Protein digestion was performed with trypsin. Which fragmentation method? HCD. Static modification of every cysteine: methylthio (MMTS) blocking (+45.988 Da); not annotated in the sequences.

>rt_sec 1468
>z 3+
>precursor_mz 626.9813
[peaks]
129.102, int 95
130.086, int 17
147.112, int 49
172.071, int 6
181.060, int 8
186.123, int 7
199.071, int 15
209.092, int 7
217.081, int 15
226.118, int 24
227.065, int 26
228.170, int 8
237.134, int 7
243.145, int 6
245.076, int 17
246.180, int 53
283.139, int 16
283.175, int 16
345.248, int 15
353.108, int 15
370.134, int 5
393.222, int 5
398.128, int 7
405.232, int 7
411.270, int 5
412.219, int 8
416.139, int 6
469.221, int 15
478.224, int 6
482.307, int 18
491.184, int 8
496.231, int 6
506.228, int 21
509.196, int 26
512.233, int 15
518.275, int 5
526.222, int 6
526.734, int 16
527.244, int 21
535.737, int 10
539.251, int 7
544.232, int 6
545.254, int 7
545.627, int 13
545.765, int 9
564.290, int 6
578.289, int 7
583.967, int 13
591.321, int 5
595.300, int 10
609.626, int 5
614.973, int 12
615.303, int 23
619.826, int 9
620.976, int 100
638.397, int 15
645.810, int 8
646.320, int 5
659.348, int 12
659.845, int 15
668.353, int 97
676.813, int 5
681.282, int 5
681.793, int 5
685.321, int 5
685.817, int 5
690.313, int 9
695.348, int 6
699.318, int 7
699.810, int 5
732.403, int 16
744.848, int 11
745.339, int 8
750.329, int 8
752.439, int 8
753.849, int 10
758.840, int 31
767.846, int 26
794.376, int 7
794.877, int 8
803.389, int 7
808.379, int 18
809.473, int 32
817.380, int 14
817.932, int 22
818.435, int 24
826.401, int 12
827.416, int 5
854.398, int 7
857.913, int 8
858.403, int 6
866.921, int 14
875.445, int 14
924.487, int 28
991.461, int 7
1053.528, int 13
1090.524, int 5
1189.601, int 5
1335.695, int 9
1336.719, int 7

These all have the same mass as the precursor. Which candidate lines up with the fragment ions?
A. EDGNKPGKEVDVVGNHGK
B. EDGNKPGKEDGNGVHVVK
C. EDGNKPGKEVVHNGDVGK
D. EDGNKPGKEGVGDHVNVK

B
Ion types: b and y; matched: 16 for A, 26 for B, 16 for C and 18 for D.

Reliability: 99%
Annotated peaks: 129.102 y1-H2O+ | 130.086 y1-NH3+ | 147.112 y1+ | 172.071 GN internal | 186.123 GK internal | 217.081 a2+ | 227.065 b2-H2O+ | 228.170 y2-H2O+ | 237.134 VH internal | 243.145 NK internal | 245.076 b2+ | 246.180 y2+ | 283.175 KPG internal | 345.248 y3+ | 393.222 GVHV internal | 398.128 b4-H2O+ | 405.232 y8++ | 411.270 KPGK internal | 412.219 PGKE internal | 416.139 b4+ | 469.221 b9-H2O++ | 478.224 b9++ | 482.307 y4+ | 526.222 b5-H2O+ | 526.734 b10-H2O++ | 527.244 PGKED internal | 535.737 b10++ | 544.232 b5+ | 545.627 y16+++ | 583.967 y17+++ | 591.321 y11++ | 619.826 y12++ | 620.976 parent-H2O+++ | 638.397 y6+ | 659.348 y13-H2O++ | 659.845 y13-NH3++ | 668.353 y13++ | 681.282 b7-NH3+ | 690.313 b14-H2O++ | 699.318 b14++ | 732.403 y14++ | 752.439 y7+ | 758.840 b15-H2O++ | 767.846 b15++ | 817.380 b16++ | 817.932 y16++ | 818.435 y16++ iso1 | 826.401 b8+ | 857.913 b17-H2O++ | 858.403 b17-NH3++ | 866.921 b17++ | 875.445 y17++ | 924.487 y9+ | 1053.528 y10+ | 1335.695 y13+